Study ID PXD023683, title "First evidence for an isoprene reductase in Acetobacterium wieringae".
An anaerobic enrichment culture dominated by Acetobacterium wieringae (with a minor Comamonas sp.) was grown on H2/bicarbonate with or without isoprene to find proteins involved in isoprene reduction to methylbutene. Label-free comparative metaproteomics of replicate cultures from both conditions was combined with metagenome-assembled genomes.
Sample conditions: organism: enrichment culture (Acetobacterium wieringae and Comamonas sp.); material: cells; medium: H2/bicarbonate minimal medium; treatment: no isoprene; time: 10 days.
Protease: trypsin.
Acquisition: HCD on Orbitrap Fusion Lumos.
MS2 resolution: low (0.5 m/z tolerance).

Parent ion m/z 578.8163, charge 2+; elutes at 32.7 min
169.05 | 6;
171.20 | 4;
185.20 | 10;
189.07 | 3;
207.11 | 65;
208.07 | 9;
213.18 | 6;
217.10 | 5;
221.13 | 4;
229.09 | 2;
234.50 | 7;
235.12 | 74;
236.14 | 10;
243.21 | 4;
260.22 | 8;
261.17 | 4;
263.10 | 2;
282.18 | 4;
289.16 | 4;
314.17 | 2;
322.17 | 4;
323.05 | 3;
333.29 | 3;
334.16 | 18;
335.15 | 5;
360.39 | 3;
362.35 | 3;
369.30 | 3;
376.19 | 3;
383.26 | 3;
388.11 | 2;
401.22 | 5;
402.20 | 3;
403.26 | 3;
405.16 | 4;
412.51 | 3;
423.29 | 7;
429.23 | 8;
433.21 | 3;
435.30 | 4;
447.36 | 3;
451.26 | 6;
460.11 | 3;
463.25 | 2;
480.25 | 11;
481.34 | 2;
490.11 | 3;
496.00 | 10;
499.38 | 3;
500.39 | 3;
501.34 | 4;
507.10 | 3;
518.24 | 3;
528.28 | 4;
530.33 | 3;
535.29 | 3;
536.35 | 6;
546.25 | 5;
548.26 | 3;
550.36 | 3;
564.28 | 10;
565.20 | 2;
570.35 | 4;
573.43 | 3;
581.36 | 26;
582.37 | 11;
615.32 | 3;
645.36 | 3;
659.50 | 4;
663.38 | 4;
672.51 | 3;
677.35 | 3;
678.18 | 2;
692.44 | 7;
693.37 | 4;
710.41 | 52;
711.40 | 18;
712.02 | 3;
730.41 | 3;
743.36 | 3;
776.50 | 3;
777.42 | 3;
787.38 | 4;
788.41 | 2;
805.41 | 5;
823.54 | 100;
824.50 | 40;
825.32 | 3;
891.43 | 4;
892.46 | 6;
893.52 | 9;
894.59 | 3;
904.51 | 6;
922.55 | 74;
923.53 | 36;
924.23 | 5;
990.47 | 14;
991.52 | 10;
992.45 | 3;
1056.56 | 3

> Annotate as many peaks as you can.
{"260.22": "y2 +IK", "423.29": "y3 +Y", "480.25": "y4 +G", "581.36": "y5 +T", "710.41": "y6 +E", "823.54": "y7 +L", "922.55": "y8 +V", "235.12": "b2 +AY", "334.16": "b3 +V", "447.36": "b4 +L", "677.35": "b6 +ET", "243.21": "y2-17", "463.25": "y4-17", "564.28": "y5-17", "692.44": "y6-18", "904.51": "y8-18", "217.10": "b2-18", "429.23": "b4-18", "207.11": "a2", "481.34": "y4 iso1", "565.20": "y5-17 iso1", "582.37": "y5 iso1", "711.40": "y6 iso1", "824.50": "y7 iso1", "923.53": "y8 iso1"}

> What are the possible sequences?
AYVLETGYIK
Estimated confidence: 99%
Alternative assignments: none found

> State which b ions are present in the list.
b2, b3, b4 and b6.

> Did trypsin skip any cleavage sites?
None.